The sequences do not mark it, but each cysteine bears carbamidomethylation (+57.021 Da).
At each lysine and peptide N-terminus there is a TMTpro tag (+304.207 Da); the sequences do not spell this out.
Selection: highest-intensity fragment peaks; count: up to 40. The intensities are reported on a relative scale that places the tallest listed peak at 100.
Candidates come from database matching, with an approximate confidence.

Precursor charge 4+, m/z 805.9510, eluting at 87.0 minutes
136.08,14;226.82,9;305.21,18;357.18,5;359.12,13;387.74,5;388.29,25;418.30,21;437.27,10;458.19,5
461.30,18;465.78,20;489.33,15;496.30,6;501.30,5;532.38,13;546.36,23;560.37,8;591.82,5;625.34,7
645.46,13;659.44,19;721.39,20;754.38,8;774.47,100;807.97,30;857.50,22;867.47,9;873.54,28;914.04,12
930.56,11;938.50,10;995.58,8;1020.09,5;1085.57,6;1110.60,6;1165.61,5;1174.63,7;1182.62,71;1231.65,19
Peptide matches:
1. IAGLDVGADDYLVKPFALEELHAR (99%)
Theoretical neutral mass: 3219.7789 Da
Precursor error: -1.2 ppm
Cleavages seen: 19 of 23
Neutral mass: 3219.775 Da
Ion assignments:
496.30	y4
625.34	y5
754.38	y6
867.47	y7
938.50	y8
1085.57	y9
1182.62	y10
591.82	y10++
807.97	y11++
857.50	y12++
914.04	y13++
995.58	y14++
1110.60	y16++
1174.63	y18++
418.30	b1
489.33	b2
546.36	b3
659.44	b4
774.47	b5
873.54	b6
930.56	b7
1231.65	b10
1020.09	b14++
1165.61	y10-NH3
357.18	int. AGLD
359.12	int. GADD
532.38	int. VK
645.46	int. LVK
136.08	immonium Y
305.21	whole tag

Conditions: For digestion, trypsin was used. What were the spectra measured on? Orbitrap Fusion Lumos.